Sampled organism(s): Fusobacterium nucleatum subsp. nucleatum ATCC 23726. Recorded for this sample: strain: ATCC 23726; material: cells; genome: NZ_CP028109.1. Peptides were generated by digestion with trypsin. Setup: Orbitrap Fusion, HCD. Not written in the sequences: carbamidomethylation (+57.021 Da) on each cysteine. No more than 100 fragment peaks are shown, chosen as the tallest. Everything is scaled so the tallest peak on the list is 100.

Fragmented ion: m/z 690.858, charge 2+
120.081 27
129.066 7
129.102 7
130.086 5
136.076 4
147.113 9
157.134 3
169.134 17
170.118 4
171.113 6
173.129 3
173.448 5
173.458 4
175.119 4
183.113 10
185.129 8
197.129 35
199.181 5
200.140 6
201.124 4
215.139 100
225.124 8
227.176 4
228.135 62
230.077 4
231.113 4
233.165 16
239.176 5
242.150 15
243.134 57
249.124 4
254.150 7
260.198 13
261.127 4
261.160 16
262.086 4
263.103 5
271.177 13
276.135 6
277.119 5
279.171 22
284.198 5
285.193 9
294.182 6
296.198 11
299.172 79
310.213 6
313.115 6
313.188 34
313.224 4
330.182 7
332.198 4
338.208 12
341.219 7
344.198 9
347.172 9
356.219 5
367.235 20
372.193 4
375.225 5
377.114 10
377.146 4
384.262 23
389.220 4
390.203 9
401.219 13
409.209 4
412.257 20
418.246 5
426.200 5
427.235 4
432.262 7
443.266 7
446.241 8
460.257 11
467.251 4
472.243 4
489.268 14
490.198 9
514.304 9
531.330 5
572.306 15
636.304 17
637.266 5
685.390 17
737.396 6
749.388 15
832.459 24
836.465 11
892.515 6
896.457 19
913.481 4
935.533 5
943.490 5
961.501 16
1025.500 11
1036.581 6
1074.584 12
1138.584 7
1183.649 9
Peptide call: EILEFLM[+15.9949]NDLK
How sure: 99%
Monoisotopic mass: 1379.7007 Da; Intensity explained: 39%; Bond coverage: 9 of 10; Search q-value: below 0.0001; Species: Fusobacterium nucleatum; Order taken from the database: E1-I2
Annotation: 147.11 (y1) | 260.20 (y2) | 375.23 (y3) | 489.27 (y4) | 636.30 (y5) | 749.39 (y6) | 896.46 (y7) | 1025.50 (y8) | 1138.58 (y9) | 243.13 (b2) | 356.22 (b3) | 129.10 (y1-H2O) | 130.09 (y1-NH3) | 472.24 (y4-NH3) | 572.31 (y5-CH4SO) | 685.39 (y6-CH4SO) | 832.46 (y7-CH4SO) | 961.50 (y8-CH4SO) | 1074.58 (y9-CH4SO) | 225.12 (b2-H2O) | 338.21 (b3-H2O) | 467.25 (b4-H2O) | 215.14 (a2) | 372.19 (internal LEF-H2O) | 377.11 (internal M[+15.9949]ND) | 390.20 (internal LEF) | 490.20 (internal LM[+15.9949]ND) | 120.08 (Imm-F)